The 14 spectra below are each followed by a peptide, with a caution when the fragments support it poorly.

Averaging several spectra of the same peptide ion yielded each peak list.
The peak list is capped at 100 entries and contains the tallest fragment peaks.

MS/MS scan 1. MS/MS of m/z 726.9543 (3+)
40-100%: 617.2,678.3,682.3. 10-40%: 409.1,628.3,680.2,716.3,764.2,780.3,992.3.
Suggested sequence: ESNPHC(+57.02)GIDC(+57.02)NDVGTNDM(+15.99)K
ID confidence: tentative, 60%
Not ruled out: something unlisted (tentative, 40%)
Peaks accounted for: {"409.1": "y3", "617.2": "y16³⁺", "764.2": "b7-H2O", "780.3": "y7", "992.3": "b9-H2O or y9-NH3"}

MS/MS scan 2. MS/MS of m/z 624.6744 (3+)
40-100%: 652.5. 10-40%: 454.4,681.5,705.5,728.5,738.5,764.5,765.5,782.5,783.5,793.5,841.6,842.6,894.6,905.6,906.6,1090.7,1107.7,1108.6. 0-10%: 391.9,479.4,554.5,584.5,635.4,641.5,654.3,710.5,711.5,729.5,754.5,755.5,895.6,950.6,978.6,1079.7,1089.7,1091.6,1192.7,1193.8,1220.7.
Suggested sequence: ARPDLQTPVELPTAAHR
ID confidence: fairly confident, 90%
Molecular formula: C81H134N26O25; Matched intensity: 68%
Peaks accounted for: {"391.9": "b7²⁺", "454.4": "y4", "554.5": "b10²⁺", "635.4": "y6-NH3", "652.5": "y6", "681.5": "b6", "754.5": "a7", "764.5": "b7-H2O", "765.5": "y7", "782.5": "b7", "783.5": "b7 iso1", "894.6": "y8", "895.6": "y8 iso1", "950.6": "a9", "978.6": "b9", "1079.7": "a10", "1089.7": "b10-H2O", "1090.7": "y10", "1091.6": "y10 iso1", "1107.7": "b10", "1108.6": "b10 iso1", "1192.7": "a11", "1220.7": "b11"}

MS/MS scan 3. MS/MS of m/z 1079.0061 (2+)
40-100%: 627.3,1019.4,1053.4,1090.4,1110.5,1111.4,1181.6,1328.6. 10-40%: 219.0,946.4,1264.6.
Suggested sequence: AM(+15.99)SASDDLM(+15.99)LALQQLSSESK
ID confidence: tentative, 60%
Not ruled out: something unlisted (tentative, 40%)
Peaks accounted for: {"219.0": "b2", "1019.4": "y9", "1090.4": "y10"}

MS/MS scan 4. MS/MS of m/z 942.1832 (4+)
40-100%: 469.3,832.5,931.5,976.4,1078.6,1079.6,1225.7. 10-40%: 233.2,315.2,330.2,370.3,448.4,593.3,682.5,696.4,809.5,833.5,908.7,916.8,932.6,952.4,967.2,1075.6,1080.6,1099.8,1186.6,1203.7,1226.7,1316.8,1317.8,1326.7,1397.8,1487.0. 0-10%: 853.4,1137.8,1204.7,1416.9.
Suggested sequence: EHGMGAIC(+57.02)NGIALHSPGFVPYC(+57.02)ATFFVFTDYMR
ID confidence: fairly confident, 90%
Molecular formula: C171H245N43O46S4; Matched intensity: 58%; Protein: Transketolase, chloroplastic (Q7SIC9)
Peaks accounted for: {"469.3": "y3", "696.4": "b7", "832.5": "y6", "833.5": "y6 iso1", "916.8": "b18-H2O²⁺", "931.5": "y7", "932.6": "y7 iso1", "952.4": "b9-H2O", "1078.6": "y8", "1079.6": "y8 iso1", "1225.7": "y9", "1226.7": "y9 iso1", "1326.7": "y10", "1397.8": "y11"}

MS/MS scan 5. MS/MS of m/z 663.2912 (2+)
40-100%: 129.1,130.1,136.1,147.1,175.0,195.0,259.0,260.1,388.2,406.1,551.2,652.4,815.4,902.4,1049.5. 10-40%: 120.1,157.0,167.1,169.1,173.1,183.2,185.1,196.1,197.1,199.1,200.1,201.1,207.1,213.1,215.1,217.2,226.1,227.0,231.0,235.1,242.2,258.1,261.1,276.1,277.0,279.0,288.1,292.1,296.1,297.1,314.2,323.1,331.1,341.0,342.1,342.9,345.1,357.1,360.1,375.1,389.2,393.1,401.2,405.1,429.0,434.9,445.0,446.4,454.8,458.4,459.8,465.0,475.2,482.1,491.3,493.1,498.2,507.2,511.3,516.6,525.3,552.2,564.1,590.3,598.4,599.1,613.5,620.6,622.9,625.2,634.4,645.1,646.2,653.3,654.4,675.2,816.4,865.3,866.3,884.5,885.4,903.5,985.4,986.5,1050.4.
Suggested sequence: EM(+15.99)M(+15.99)SYTYGALK
ID confidence: confident, 99%
Molecular formula: C57H88N12O20S2; Matched intensity: 39%
Peaks accounted for: {"129.1": "y1-H2O", "136.1": "imm(Y)", "147.1": "y1", "242.2": "y2-H2O", "259.0": "b2-H2O", "276.1": "y5²⁺", "277.0": "b2", "314.2": "y3-NH3", "331.1": "y3", "388.2": "y4", "389.2": "y4 iso1", "406.1": "b3-H2O", "493.1": "b4-H2O", "511.3": "b4", "551.2": "y5", "552.2": "y5 iso1", "652.4": "y6", "653.3": "y6 iso1", "815.4": "y7", "816.4": "y7 iso1", "902.4": "y8", "903.5": "y8 iso1", "1049.5": "y9", "1050.4": "y9 iso1"}

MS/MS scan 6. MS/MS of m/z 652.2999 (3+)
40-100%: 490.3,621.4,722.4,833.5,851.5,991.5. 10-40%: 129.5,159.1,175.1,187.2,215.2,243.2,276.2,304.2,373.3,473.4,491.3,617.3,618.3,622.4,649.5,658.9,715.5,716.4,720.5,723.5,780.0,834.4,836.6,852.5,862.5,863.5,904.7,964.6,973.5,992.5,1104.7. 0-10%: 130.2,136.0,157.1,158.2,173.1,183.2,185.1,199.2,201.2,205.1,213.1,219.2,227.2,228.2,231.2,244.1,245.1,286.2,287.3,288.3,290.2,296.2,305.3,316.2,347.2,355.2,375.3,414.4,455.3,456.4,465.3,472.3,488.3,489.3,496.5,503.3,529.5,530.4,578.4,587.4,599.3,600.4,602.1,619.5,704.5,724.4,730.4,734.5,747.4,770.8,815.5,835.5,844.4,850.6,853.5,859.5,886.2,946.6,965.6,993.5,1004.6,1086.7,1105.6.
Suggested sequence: AGFVKDEDELETMWER
ID confidence: confident, 99%
Molecular formula: C85H127N21O30S; Matched intensity: 58%
Peaks accounted for: {"159.1": "imm(W)", "175.1": "y1", "276.2": "b3", "304.2": "y2", "375.3": "b4", "472.3": "y3-H2O", "490.3": "y3", "491.3": "y3 iso1", "496.5": "b9²⁺", "503.3": "b5", "617.3": "b11²⁺", "621.4": "y4", "622.4": "y4 iso1", "658.9": "b12-H2O²⁺", "704.5": "y5-H2O", "722.4": "y5", "723.5": "y5 iso1", "730.4": "b7-NH3", "747.4": "b7", "833.5": "y6-H2O", "851.5": "y6", "852.5": "y6 iso1", "862.5": "b8", "863.5": "b8 iso1", "946.6": "y7-H2O", "964.6": "y7", "965.6": "y7 iso1", "973.5": "b9-H2O", "991.5": "b9", "992.5": "b9 iso1", "1104.7": "b10", "1105.6": "b10 iso1"}

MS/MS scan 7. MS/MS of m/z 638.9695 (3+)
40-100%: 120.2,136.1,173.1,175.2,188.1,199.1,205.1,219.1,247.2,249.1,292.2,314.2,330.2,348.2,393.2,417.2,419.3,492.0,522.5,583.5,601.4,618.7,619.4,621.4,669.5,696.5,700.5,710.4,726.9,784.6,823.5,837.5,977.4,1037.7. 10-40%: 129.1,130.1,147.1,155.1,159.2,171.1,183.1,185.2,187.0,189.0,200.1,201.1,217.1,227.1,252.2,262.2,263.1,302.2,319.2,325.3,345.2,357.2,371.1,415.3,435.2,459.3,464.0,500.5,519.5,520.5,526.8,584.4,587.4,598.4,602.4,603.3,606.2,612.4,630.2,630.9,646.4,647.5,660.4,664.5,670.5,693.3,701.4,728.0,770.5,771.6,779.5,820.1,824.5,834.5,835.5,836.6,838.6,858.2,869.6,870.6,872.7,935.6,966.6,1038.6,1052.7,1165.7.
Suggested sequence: EAFDDTAGAAEHVAANGLR
ID confidence: confident, 99%
Molecular formula: C80H123N25O30; Matched intensity: 34%
Peaks accounted for: {"120.2": "imm(F)", "173.1": "a2 or y3²⁺", "175.2": "y1", "183.1": "b2-H2O", "201.1": "b2", "330.2": "b3-H2O", "345.2": "y3", "348.2": "b3", "435.2": "a4", "459.3": "y4", "519.5": "y10²⁺", "583.5": "y12²⁺", "601.4": "y6", "602.4": "y6 iso1", "660.4": "y14-H2O²⁺", "669.5": "y14²⁺", "693.3": "b14²⁺", "700.5": "y7", "701.4": "y7 iso1", "726.9": "y15²⁺", "784.6": "y16²⁺", "837.5": "y8", "838.6": "y8 iso1", "858.2": "y17²⁺", "966.6": "y9", "1037.7": "y10", "1038.6": "y10 iso1", "1165.7": "y12"}

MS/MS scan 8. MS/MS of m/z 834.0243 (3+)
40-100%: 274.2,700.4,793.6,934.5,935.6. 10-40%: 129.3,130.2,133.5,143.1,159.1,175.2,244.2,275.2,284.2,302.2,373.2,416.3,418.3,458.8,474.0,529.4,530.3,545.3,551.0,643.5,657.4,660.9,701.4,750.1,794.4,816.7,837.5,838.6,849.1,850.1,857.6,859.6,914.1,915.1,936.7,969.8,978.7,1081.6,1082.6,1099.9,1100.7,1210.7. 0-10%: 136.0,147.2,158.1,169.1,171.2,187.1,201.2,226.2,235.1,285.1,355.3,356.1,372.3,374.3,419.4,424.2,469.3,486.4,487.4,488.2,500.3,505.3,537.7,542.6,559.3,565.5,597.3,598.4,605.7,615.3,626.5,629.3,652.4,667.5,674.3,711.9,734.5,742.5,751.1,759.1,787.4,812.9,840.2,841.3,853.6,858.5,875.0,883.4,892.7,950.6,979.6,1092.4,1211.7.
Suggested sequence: DWNEELQSC(+57.02)QEFPHGNPQER
ID confidence: confident, 99%
Molecular formula: C105H150N32O38S; Matched intensity: 44%
Peaks accounted for: {"158.1": "y1-NH3", "159.1": "imm(W)", "175.2": "y1", "274.2": "a2", "284.2": "b2-H2O", "302.2": "b2", "416.3": "b3", "529.4": "y4 or y13³⁺", "545.3": "b4", "643.5": "y5", "674.3": "b5", "700.4": "y6", "701.4": "y6 iso1", "750.1": "y12²⁺", "787.4": "b6", "793.6": "y13²⁺", "837.5": "y7", "857.6": "y14²⁺", "914.1": "y15²⁺", "934.5": "y8", "935.6": "y8 iso1", "978.7": "y16²⁺", "1081.6": "y9", "1082.6": "y9 iso1", "1210.7": "y10", "1211.7": "y10 iso1"}

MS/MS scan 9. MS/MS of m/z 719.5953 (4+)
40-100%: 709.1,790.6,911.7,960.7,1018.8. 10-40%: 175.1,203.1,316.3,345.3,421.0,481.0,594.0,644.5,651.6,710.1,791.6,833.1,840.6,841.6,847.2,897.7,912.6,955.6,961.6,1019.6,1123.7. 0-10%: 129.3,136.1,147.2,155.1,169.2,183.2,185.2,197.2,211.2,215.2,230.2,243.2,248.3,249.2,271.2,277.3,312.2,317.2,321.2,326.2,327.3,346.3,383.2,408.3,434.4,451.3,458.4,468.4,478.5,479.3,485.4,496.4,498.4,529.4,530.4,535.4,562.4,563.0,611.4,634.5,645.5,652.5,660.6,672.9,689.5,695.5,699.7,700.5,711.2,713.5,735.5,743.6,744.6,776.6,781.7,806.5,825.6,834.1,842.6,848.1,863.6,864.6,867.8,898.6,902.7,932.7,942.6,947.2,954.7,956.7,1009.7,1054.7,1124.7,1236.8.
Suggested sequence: ATESSGRPREDDDYLEVDPVDALPTK
ID confidence: confident, 99%
Molecular formula: C121H191N33O48; Matched intensity: 57%
Peaks accounted for: {"129.3": "y1-H2O", "136.1": "imm(Y)", "147.2": "y1", "155.1": "b2-H2O", "248.3": "y2", "327.3": "y3-H2O", "345.3": "y3", "421.0": "y8²⁺", "458.4": "y4", "529.4": "y5", "530.4": "y5 iso1", "594.0": "b11²⁺", "644.5": "y6", "645.5": "y6 iso1", "651.6": "b12²⁺", "689.5": "b7", "709.1": "b13²⁺", "743.6": "y7", "744.6": "y7 iso1", "790.6": "b14²⁺", "840.6": "y8", "841.6": "y8 iso1", "847.2": "b15²⁺", "911.7": "b16²⁺", "942.6": "b9", "955.6": "y9", "956.7": "y9 iso1", "960.7": "b17²⁺", "1018.8": "b18²⁺"}

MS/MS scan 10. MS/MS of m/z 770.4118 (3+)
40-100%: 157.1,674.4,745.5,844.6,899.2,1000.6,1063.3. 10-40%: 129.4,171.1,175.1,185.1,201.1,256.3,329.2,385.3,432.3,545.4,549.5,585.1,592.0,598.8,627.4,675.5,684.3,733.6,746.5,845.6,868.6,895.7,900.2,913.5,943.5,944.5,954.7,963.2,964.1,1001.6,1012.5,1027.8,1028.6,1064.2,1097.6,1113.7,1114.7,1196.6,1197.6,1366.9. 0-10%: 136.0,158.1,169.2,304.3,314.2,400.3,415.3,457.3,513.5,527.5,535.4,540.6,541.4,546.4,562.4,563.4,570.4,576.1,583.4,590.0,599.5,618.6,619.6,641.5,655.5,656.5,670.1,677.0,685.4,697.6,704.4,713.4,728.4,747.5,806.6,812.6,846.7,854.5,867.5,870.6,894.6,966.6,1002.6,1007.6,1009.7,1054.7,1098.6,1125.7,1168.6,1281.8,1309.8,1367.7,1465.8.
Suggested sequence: AIAEQGQGRGEVLGVVAEIQER
ID confidence: confident, 99%
Molecular formula: C97H165N31O34; Matched intensity: 70%
Peaks accounted for: {"157.1": "y1-H2O or a2", "175.1": "y1", "185.1": "b2", "256.3": "b3", "304.3": "y2", "385.3": "b4", "415.3": "y3-NH3", "432.3": "y3", "513.5": "b5", "540.6": "b11-H2O²⁺", "545.4": "y4", "546.4": "y4 iso1", "549.5": "b11²⁺", "570.4": "b6", "590.0": "b12-H2O²⁺", "598.8": "b12²⁺", "655.5": "b13²⁺", "656.5": "y5-H2O", "674.4": "y5", "675.5": "y5 iso1", "684.3": "b14²⁺", "728.4": "y6-NH3", "733.6": "b15²⁺", "745.5": "y6", "746.5": "y6 iso1", "806.6": "y15²⁺", "844.6": "y7", "845.6": "y7 iso1", "870.6": "y16²⁺", "894.6": "b9-NH3", "899.2": "y17²⁺", "943.5": "y8", "944.5": "y8 iso1", "963.2": "y18²⁺", "1000.6": "y9", "1001.6": "y9 iso1", "1027.8": "y19²⁺", "1063.3": "y20²⁺", "1097.6": "b11", "1098.6": "b11 iso1", "1113.7": "y10", "1114.7": "y10 iso1", "1196.6": "b12", "1197.6": "b12 iso1", "1309.8": "b13", "1366.9": "b14", "1367.7": "b14 iso1", "1465.8": "b15"}

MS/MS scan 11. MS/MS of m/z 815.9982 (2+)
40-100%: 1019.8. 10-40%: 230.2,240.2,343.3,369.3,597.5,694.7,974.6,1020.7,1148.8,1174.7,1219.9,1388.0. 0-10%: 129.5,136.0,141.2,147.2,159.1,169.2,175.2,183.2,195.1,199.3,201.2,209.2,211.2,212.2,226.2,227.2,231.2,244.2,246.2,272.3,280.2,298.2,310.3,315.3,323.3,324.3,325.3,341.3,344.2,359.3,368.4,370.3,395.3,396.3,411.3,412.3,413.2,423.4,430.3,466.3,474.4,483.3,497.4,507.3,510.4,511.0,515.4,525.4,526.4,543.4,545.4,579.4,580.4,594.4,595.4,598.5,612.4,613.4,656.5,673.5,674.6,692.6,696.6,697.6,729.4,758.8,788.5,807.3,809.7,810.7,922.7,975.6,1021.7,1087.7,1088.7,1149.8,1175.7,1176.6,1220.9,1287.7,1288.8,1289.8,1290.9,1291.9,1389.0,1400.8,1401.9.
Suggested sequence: DKPAAEPIIVPIVLR
ID confidence: confident, 99%
Molecular formula: C76H131N19O20; Matched intensity: 55%
Peaks accounted for: {"175.2": "y1", "226.2": "b2-H2O", "244.2": "b2", "323.3": "b3-H2O", "324.3": "b3-NH3", "341.3": "b3", "369.3": "y3-H2O", "395.3": "b4-NH3", "412.3": "b4", "466.3": "b5-NH3", "483.3": "b5", "579.4": "y5-H2O", "580.4": "y5-NH3", "594.4": "b6-H2O", "595.4": "b6-NH3", "597.5": "y5", "598.5": "y5 iso1", "612.4": "b6", "613.4": "b6 iso1", "694.7": "y13²⁺", "696.6": "y6", "697.6": "y6 iso1", "809.7": "y7", "810.7": "y7 iso1", "922.7": "y8", "1019.8": "y9", "1020.7": "y9 iso1", "1148.8": "y10", "1149.8": "y10 iso1", "1219.9": "y11", "1220.9": "y11 iso1", "1290.9": "y12", "1291.9": "y12 iso1", "1388.0": "y13", "1389.0": "y13 iso1"}

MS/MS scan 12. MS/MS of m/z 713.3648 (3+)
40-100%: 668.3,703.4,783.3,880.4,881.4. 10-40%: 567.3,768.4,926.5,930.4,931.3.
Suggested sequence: AAKPDDQGFQTVLVTATM(+15.99)TK
ID confidence: fairly confident, 90%
Molecular formula: C92H152N24O32S; Matched intensity: 76%
Peaks accounted for: {"567.3": "y5", "668.3": "y6", "783.3": "b8", "880.4": "y8", "881.4": "y8 iso1", "930.4": "b9", "931.3": "b9 iso1"}

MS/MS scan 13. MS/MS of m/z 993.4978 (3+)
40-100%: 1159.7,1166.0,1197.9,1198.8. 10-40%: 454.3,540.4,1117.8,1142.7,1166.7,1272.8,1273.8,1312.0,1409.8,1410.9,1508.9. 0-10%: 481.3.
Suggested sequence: DLQNNPDM(+15.99)WLQVVHILQNSQNLNTK
ID confidence: leaning, 80%
Not ruled out: DLQNNPDMW(+15.99)LQVVHILQNSQNLNTK (doubtful, 10%)
Peaks accounted for under the best match: {"454.3": "b4-NH3", "1142.7": "y10-NH3", "1159.7": "y10", "1197.9": "y20²⁺", "1272.8": "y11", "1273.8": "y11 iso1", "1312.0": "y22²⁺", "1409.8": "y12", "1410.9": "y12 iso1", "1508.9": "y13"}

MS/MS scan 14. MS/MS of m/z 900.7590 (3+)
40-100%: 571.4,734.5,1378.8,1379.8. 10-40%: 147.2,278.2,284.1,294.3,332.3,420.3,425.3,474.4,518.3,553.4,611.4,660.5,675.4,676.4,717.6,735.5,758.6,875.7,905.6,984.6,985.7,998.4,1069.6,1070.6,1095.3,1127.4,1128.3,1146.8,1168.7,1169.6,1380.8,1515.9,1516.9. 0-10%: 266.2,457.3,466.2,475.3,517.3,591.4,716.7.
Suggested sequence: ANDFSLGWFM(+15.99)HPLVYGDYPPVMK
ID confidence: fairly confident, 95%
Molecular formula: C128H178N28O33S2; Matched intensity: 69%
Peaks accounted for: {"147.2": "y1", "278.2": "y2", "284.1": "b3-NH3", "425.3": "y7²⁺", "457.3": "y4-NH3", "474.4": "y4", "475.3": "y4 iso1", "517.3": "b5-H2O", "518.3": "b5-NH3", "553.4": "y5-H2O", "571.4": "y5", "734.5": "y6", "735.5": "y6 iso1", "758.6": "y13²⁺", "905.6": "y15²⁺", "998.4": "y16²⁺", "1069.6": "y9", "1070.6": "y9 iso1", "1127.4": "y19²⁺", "1168.7": "y10", "1378.8": "y12", "1379.8": "y12 iso1", "1515.9": "y13", "1516.9": "y13 iso1"}

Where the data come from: organism=Zea mays. Fragmentation = HCD. The fragment scans are low resolution (about ±0.5 m/z).